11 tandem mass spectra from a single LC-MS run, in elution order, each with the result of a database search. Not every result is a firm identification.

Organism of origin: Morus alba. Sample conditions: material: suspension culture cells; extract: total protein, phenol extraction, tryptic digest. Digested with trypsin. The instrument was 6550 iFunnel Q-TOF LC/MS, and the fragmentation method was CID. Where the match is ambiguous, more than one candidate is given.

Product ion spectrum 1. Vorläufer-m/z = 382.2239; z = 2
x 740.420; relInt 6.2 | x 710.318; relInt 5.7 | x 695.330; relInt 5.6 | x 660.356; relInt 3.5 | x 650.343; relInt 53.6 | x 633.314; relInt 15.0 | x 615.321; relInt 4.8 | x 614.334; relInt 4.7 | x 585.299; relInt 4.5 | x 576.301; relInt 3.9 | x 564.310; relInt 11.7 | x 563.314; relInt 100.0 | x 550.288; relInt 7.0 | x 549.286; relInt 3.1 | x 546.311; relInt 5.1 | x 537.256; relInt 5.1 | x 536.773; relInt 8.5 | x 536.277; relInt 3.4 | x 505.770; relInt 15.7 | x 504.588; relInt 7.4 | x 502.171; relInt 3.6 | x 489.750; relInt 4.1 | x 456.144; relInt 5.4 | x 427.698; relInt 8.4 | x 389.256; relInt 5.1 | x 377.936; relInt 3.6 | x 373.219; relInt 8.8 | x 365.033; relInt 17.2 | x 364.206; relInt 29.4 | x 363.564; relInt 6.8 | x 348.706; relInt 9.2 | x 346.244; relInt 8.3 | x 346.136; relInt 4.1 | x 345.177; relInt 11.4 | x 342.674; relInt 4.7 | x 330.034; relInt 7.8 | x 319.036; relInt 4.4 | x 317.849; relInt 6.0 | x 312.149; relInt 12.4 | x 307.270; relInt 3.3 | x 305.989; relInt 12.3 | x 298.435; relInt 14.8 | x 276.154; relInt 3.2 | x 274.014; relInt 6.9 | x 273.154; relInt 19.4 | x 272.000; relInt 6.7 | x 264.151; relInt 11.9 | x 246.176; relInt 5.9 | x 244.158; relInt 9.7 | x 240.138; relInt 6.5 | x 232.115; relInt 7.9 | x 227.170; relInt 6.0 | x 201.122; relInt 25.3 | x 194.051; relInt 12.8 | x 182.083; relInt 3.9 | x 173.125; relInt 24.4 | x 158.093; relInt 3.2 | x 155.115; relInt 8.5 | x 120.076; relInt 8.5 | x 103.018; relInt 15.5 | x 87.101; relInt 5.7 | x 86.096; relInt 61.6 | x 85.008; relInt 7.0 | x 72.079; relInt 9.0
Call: LSSSTLR
Chance of being right: 50%
Competing matches: other [50%]
Fragment annotation:
- 86.096: imm(L/I)
- 87.101: imm(L/I) isotope
- 158.093: y1-NH3
- 173.125: a2
- 201.122: b2
- 273.154: y5-H2O^2+
- 373.219: precursor-H2O^2+
- 389.256: y3
- 563.314: y5
- 633.314: y6-NH3
- 650.343: y6

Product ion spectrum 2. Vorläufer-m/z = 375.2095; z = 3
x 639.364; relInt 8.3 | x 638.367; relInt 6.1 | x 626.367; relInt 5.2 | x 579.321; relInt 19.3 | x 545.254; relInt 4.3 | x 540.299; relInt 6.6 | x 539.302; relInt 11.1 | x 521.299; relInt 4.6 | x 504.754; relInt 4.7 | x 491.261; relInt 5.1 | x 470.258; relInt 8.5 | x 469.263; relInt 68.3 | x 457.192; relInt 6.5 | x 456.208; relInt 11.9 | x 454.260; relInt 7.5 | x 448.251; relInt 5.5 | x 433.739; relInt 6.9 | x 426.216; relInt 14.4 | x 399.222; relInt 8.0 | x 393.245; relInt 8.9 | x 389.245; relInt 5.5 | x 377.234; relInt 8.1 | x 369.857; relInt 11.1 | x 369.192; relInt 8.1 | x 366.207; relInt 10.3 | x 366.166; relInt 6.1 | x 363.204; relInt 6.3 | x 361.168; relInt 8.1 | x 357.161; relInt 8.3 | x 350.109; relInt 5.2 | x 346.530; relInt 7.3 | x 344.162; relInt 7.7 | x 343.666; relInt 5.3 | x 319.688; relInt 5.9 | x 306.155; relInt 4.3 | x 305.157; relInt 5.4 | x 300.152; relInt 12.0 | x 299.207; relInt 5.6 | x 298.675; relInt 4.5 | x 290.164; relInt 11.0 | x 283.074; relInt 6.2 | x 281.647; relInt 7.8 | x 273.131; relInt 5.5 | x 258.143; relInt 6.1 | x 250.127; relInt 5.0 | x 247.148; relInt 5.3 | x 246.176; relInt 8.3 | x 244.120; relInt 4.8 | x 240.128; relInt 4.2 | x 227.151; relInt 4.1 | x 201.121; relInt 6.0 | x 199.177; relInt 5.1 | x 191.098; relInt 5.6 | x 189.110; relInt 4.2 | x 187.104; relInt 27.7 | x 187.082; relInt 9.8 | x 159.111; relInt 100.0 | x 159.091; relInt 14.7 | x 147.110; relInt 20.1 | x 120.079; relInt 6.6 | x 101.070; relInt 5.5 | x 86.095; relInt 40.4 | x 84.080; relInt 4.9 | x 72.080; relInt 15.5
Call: SVADIVINHR
Chance of being right: 85%
Competing matches: other [15%]
Fragment annotation:
- 72.080: imm(V)
- 86.095: imm(L/I)
- 159.111: a2
- 187.104: b2
- 240.128: b3-H2O
- 258.143: b3
- 300.152: internal ADI
- 319.688: y5^2+
- 399.222: internal VADI
- 426.216: y3
- 433.739: y7^2+
- 469.263: y8^2+
- 539.302: y4
- 638.367: y5

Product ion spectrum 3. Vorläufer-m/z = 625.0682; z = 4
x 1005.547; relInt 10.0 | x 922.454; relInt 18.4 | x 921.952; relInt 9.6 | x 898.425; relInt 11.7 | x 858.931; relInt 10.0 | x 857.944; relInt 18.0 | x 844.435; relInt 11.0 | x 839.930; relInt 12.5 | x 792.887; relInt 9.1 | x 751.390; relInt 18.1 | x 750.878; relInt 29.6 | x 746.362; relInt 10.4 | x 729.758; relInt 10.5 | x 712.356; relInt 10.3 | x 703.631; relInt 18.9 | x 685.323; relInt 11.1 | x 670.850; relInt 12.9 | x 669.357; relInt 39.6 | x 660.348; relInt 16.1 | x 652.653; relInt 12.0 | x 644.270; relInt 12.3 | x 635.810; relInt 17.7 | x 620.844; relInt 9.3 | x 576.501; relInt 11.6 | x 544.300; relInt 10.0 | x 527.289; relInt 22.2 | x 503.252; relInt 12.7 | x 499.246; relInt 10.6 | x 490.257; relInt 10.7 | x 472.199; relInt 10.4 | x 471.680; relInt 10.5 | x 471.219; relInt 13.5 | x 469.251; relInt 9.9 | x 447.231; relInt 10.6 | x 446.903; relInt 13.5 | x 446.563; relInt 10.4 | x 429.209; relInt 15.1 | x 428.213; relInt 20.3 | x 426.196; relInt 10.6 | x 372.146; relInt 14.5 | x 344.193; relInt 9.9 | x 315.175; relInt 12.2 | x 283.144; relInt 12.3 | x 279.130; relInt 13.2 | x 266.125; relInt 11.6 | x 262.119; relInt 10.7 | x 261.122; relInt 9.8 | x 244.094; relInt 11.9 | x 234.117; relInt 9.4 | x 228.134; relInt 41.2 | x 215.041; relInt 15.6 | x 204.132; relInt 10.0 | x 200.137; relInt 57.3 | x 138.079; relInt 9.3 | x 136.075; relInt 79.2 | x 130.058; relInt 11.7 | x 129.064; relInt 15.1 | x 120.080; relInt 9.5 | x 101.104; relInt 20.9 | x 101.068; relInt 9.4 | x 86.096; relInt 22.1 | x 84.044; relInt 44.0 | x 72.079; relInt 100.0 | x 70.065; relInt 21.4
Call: NIEAVQGADVYPASQQMLIHQGK
Chance of being right: 99%
Fragment annotation:
- 70.065: imm(P)
- 72.079: imm(V)
- 84.044: imm(E-H2O)
- 86.096: imm(L/I)
- 129.064: internal GA
- 136.075: imm(Y)
- 200.137: a2
- 204.132: y2
- 228.134: b2
- 244.094: internal GAD
- 261.122: internal YP
- 266.125: internal HQ
- 428.213: b4
- 446.563: y12^3+
- 469.251: y4
- 527.289: b5
- 660.348: y12-H2O^2+
- 669.357: y12^2+
- 712.356: b7
- 750.878: y13^2+
- 857.944: y15^2+
- 898.425: b9
- 921.952: y17^2+
- 922.454: y17^2+ isotope

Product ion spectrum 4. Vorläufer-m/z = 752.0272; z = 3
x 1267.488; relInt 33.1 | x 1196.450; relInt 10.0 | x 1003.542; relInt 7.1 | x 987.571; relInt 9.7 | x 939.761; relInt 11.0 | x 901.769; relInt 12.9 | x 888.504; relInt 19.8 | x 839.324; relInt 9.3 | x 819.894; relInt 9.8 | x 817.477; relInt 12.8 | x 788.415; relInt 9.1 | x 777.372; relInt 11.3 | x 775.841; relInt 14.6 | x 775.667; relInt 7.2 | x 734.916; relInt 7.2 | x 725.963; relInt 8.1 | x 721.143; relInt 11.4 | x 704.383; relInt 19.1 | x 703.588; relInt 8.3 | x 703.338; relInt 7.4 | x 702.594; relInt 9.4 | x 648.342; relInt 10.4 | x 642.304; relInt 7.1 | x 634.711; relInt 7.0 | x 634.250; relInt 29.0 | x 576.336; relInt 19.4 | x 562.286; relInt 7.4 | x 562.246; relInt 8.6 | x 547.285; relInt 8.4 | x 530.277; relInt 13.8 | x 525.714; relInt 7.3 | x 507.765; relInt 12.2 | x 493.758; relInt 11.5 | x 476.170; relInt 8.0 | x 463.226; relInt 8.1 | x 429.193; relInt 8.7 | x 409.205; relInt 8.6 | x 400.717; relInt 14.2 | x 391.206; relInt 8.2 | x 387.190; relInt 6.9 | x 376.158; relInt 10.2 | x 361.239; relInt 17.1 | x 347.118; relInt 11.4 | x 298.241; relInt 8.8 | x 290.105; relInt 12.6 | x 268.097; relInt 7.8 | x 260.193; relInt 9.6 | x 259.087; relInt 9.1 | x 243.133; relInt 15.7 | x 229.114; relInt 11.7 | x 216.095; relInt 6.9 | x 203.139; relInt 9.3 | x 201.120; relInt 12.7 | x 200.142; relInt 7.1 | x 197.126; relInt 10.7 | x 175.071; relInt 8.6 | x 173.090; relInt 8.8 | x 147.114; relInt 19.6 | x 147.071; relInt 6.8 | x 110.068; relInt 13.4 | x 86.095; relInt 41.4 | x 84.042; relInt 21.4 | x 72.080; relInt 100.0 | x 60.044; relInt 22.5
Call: SSDGESFEVEEAVALQSQTIK
Chance of being right: 99%
Fragment annotation:
- 60.044: a1
- 72.080: imm(V)
- 86.095: imm(L/I)
- 147.114: y1
- 175.071: b2
- 201.120: internal EV-CO
- 216.095: internal QS
- 229.114: internal EV
- 260.193: y2
- 347.118: b4
- 361.239: y3
- 429.193: internal VEEA
- 476.170: b5
- 576.336: y5
- 704.383: y6
- 817.477: y7
- 888.504: y8
- 987.571: y9
- 1196.450: b11
- 1267.488: b12

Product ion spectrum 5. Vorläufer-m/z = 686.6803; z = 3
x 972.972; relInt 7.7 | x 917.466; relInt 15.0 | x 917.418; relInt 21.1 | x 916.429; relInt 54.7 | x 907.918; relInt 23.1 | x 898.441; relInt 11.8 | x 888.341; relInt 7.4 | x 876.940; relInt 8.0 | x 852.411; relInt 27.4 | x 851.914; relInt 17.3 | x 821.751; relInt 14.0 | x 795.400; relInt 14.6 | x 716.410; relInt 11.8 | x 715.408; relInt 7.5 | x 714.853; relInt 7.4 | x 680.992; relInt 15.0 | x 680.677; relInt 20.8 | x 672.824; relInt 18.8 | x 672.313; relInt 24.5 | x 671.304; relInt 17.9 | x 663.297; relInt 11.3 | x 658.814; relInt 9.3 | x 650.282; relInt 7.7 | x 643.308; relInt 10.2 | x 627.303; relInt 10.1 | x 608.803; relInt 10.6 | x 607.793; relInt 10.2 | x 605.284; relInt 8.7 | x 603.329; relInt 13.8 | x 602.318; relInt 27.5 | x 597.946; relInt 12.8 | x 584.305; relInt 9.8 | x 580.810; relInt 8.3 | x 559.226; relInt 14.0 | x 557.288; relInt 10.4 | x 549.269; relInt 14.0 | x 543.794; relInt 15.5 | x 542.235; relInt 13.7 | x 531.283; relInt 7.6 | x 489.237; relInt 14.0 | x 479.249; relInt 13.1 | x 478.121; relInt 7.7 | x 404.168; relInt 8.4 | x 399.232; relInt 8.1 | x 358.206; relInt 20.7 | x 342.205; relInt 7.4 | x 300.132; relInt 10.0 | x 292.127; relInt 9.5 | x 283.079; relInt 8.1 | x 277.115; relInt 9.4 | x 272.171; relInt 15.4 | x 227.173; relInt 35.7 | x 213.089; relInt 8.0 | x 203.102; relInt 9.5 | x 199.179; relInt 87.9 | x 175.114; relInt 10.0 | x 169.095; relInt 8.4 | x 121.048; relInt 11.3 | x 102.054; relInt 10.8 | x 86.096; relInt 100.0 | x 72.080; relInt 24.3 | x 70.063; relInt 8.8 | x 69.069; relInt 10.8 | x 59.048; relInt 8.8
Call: LLENGDRWETEIAENLR
Chance of being right: 90%
Fragment annotation:
- 86.096: imm(L/I)
- 102.054: imm(E)
- 199.179: a2
- 227.173: b2
- 358.206: y6^2+
- 531.283: y4
- 584.305: y5-H2O
- 602.318: y5
- 607.793: b10^2+
- 663.297: b11-H2O^2+
- 672.313: b11^2+
- 680.677: precursor-H2O^3+
- 680.992: precursor-NH3^3+
- 715.408: y6
- 851.914: y14^2+
- 852.411: y14^2+ isotope
- 907.918: y15-NH3^2+
- 916.429: y15^2+
- 972.972: y16^2+

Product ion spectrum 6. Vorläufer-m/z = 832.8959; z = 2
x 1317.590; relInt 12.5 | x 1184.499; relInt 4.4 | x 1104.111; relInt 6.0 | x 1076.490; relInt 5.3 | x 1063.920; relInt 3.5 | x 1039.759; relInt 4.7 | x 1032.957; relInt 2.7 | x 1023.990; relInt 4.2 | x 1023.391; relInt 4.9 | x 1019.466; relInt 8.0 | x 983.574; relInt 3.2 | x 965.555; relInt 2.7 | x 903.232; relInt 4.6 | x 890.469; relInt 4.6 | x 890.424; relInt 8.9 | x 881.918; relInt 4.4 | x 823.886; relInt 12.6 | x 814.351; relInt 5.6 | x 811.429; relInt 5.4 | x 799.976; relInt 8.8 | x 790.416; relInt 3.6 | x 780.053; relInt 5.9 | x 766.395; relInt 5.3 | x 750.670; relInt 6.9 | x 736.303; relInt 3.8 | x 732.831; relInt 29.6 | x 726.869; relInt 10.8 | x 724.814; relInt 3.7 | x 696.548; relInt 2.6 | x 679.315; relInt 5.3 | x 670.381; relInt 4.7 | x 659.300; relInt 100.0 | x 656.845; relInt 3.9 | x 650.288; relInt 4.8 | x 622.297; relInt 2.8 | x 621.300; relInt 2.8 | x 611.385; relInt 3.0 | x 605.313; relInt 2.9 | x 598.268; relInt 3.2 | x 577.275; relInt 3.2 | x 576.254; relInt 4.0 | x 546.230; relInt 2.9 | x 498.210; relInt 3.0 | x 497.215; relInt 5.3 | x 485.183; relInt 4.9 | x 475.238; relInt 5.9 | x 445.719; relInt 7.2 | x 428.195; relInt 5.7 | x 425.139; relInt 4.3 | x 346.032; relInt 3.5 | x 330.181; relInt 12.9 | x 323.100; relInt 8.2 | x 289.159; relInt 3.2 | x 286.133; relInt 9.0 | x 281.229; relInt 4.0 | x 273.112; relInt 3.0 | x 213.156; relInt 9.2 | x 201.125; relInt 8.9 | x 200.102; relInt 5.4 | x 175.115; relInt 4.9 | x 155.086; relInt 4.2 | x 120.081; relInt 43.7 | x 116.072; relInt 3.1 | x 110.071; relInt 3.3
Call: LSFPGSGEGPGGFWNR
Chance of being right: 90%
Fragment annotation:
- 120.081: imm(F)
- 201.125: b2
- 289.159: y2
- 330.181: b3-H2O
- 445.719: y8^2+
- 475.238: y3
- 650.288: y13-H2O^2+
- 659.300: y13^2+
- 732.831: y14^2+
- 823.886: precursor-H2O^2+
- 890.424: y8
- 1019.466: y9
- 1076.490: y10
- 1317.590: y13

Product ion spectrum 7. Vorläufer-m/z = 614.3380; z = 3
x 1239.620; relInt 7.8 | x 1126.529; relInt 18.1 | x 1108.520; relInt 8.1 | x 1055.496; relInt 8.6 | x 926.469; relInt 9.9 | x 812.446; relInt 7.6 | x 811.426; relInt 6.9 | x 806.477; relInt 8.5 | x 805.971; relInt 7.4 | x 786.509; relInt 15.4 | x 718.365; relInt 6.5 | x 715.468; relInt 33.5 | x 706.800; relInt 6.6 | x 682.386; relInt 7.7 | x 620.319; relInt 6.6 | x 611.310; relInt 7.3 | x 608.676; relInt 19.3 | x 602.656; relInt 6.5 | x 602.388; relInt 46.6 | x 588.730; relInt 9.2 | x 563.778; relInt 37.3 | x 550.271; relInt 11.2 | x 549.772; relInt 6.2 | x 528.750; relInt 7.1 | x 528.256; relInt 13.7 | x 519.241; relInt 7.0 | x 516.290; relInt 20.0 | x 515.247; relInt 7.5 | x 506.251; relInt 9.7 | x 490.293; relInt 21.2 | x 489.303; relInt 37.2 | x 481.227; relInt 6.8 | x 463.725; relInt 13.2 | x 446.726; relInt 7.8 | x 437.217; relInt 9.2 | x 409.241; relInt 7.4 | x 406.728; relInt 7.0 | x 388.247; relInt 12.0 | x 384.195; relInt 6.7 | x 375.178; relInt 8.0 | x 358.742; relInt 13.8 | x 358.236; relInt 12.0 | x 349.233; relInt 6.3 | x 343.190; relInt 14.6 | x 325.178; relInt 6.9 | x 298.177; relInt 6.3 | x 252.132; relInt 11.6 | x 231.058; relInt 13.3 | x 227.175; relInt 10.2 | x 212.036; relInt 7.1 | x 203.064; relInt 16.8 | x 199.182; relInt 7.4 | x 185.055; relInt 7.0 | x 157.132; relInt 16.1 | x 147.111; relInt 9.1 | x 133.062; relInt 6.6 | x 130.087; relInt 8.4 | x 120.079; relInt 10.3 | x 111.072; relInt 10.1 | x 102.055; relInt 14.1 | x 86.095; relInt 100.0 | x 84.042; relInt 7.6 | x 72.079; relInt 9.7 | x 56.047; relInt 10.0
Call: DDLRLPTDEALLTQIK
Chance of being right: 99%
Fragment annotation:
- 86.095: imm(L/I)
- 102.055: imm(E)
- 130.087: y1-NH3
- 147.111: y1
- 203.064: a2
- 227.175: internal LL
- 231.058: b2
- 349.233: y6-H2O^2+
- 358.236: y6^2+
- 463.725: b8^2+
- 489.303: y4
- 519.241: b9-H2O^2+
- 528.256: b9^2+
- 563.778: b10^2+
- 602.388: y5
- 611.310: b11-H2O^2+
- 620.319: b11^2+
- 715.468: y6
- 718.365: b13-H2O^2+
- 786.509: y7
- 805.971: y14^2+
- 806.477: y14^2+ isotope
- 811.426: b7
- 926.469: b8
- 1055.496: b9
- 1108.520: b10-H2O
- 1126.529: b10
- 1239.620: b11

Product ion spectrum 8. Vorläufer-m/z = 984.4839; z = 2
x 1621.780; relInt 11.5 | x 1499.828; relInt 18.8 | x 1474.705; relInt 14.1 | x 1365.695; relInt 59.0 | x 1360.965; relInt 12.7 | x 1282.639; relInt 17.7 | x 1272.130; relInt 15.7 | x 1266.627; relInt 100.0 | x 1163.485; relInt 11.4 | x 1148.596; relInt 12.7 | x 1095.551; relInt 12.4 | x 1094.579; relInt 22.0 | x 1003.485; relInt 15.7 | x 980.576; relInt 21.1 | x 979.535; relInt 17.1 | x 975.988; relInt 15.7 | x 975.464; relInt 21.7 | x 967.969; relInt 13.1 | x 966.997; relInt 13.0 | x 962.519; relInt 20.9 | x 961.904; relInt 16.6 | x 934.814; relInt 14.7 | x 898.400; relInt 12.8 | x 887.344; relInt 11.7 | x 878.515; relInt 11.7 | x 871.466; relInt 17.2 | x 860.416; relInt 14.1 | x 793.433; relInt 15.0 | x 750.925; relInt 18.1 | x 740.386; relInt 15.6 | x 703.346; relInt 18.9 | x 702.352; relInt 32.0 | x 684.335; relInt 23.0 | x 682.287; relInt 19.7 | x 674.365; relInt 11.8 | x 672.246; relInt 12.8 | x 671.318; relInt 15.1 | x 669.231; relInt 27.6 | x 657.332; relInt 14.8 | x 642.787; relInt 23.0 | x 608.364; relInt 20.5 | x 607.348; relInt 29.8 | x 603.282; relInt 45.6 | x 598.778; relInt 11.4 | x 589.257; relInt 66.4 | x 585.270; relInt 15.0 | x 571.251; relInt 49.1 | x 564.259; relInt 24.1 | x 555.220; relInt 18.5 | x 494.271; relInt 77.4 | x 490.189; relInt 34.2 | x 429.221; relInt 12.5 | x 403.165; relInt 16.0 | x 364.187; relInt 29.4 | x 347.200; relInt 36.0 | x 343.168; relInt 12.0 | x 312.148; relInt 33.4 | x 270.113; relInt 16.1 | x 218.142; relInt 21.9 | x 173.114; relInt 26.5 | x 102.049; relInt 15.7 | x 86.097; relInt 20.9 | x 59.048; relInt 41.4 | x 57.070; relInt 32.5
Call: ISEC(+57.02)LVGDDTGTILFTAR
Chance of being right: 90%
Fragment annotation:
- 86.097: imm(L/I)
- 347.200: y3
- 403.165: internal EC(+57.02)L
- 490.189: b4
- 494.271: y4
- 585.270: b5-H2O
- 603.282: b5
- 607.348: y5
- 684.335: b6-H2O
- 702.352: b6
- 878.515: y8
- 962.519: y9-NH3
- 975.988: precursor-NH3^2+
- 1094.579: y10
- 1266.627: y12
- 1365.695: y13
- 1474.705: b14
- 1621.780: b15

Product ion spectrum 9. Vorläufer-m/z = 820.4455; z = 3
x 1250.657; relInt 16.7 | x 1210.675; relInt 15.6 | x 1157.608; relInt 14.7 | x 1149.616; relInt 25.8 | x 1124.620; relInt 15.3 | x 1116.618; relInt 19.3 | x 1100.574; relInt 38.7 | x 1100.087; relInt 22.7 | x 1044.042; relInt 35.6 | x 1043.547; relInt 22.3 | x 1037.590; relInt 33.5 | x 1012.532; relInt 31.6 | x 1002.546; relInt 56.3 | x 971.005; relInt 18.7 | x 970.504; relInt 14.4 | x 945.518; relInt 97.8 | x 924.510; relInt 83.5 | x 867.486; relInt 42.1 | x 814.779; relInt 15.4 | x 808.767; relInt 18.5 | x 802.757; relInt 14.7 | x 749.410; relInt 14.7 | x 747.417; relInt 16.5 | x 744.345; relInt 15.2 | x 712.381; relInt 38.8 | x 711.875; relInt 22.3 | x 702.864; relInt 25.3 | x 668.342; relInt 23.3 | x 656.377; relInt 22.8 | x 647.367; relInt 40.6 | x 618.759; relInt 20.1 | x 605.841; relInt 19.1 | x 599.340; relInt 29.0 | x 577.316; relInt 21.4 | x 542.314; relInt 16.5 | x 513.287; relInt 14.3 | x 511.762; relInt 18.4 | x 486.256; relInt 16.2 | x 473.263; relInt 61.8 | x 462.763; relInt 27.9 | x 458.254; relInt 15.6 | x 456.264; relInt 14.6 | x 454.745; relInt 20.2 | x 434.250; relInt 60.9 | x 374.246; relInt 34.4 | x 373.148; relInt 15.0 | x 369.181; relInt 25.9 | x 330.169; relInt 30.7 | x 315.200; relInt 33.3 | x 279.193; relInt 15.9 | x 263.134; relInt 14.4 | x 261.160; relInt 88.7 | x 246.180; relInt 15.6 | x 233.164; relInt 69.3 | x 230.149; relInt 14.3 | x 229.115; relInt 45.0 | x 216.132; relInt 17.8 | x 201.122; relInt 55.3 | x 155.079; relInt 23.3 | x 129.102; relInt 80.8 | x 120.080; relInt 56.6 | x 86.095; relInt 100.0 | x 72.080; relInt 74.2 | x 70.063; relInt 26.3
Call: LFLFASKPESSQSIGPILDNPAK
Chance of being right: 90%
Fragment annotation:
- 70.063: imm(P)
- 86.095: imm(L/I)
- 120.080: imm(F)
- 129.102: y1-H2O
- 201.122: y2-NH3
- 233.164: a2
- 261.160: b2
- 315.200: y3
- 374.246: b3
- 434.250: y8^2+
- 462.763: y9^2+
- 668.342: b12^2+
- 702.864: b13-H2O^2+
- 711.875: b13^2+
- 814.779: precursor-NH3^3+
- 867.486: y8
- 924.510: y9
- 1037.590: y10
- 1043.547: y20^2+
- 1044.042: y20^2+ isotope
- 1100.087: y21^2+
- 1124.620: y11

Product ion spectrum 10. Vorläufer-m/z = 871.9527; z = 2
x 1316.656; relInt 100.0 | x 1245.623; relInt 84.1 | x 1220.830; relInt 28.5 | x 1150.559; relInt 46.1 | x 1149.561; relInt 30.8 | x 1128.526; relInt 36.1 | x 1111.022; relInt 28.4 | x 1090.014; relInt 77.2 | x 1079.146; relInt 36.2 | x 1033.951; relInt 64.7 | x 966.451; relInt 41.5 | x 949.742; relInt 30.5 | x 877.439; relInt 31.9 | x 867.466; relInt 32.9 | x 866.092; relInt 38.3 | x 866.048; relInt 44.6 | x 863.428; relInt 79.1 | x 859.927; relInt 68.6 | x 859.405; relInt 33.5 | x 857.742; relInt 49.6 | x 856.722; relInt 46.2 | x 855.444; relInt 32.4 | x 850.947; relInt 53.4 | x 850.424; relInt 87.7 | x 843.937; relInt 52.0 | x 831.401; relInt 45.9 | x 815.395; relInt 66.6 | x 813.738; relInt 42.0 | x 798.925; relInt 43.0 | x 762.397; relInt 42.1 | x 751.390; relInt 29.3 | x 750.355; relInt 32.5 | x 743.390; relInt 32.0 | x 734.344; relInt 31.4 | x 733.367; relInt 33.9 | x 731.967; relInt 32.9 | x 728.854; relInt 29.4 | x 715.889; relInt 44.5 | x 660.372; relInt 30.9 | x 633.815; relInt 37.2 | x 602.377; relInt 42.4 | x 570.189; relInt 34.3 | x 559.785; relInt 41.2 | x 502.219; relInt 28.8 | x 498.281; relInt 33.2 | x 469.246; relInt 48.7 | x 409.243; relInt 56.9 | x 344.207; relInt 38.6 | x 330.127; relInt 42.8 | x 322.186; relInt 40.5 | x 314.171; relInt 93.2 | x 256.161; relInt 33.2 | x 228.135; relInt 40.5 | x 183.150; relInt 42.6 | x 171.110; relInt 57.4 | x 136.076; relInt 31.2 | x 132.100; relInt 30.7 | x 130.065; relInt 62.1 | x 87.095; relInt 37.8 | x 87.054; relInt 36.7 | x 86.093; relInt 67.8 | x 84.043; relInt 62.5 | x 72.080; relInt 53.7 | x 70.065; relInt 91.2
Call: EIALATYNGEVLFFR
Chance of being right: 90%
Fragment annotation:
- 72.080: imm(V)
- 84.043: imm(E-H2O)
- 86.093: imm(L/I)
- 87.054: imm(N)
- 136.076: imm(Y)
- 314.171: b3
- 322.186: y2
- 409.243: b4-H2O
- 469.246: y3
- 762.397: b7
- 798.925: y14-NH3^2+
- 859.405: b8-NH3
- 867.466: y7
- 1245.623: y10
- 1316.656: y11

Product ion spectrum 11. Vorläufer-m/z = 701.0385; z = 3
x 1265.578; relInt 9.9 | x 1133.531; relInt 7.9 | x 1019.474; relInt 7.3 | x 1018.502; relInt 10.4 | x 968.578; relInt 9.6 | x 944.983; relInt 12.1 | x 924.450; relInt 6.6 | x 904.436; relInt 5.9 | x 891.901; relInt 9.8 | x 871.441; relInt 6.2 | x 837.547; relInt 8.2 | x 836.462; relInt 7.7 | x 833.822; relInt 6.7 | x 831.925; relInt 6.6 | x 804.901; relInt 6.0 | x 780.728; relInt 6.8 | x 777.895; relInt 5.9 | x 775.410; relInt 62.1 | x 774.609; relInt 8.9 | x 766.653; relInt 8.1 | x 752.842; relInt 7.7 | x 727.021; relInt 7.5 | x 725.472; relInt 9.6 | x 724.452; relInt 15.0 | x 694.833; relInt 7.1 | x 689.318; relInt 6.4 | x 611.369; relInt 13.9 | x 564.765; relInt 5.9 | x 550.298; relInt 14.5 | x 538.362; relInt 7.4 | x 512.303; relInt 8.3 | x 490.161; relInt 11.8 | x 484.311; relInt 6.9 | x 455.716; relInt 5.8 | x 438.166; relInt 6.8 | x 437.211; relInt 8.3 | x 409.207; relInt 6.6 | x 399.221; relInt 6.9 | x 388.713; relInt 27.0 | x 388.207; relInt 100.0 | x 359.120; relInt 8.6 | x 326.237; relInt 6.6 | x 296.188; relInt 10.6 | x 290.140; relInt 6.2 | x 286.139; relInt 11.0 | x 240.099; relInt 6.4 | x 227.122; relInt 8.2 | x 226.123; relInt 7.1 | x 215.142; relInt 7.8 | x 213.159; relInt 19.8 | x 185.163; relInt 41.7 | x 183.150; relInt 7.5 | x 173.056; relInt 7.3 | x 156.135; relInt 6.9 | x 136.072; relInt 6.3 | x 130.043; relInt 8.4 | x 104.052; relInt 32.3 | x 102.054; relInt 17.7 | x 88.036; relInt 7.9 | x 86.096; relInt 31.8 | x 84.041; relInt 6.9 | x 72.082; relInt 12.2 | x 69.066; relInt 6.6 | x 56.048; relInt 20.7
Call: VLLGDILLMDGGEPQLFDR
Chance of being right: 99%
Fragment annotation:
- 72.082: imm(V)
- 86.096: imm(L/I)
- 102.054: imm(E)
- 104.052: imm(M)
- 173.056: internal GD
- 185.163: a2
- 213.159: b2
- 286.139: internal LGD
- 290.140: y2
- 359.120: internal DGGE
- 388.207: y6^2+
- 399.221: internal LLGD
- 437.211: y3
- 550.298: y4
- 611.369: b6
- 689.318: y12^2+
- 724.452: b7
- 775.410: y6
- 837.547: b8
- 904.436: y7
- 944.983: y17^2+
- 968.578: b9
- 1018.502: y9
- 1133.531: y10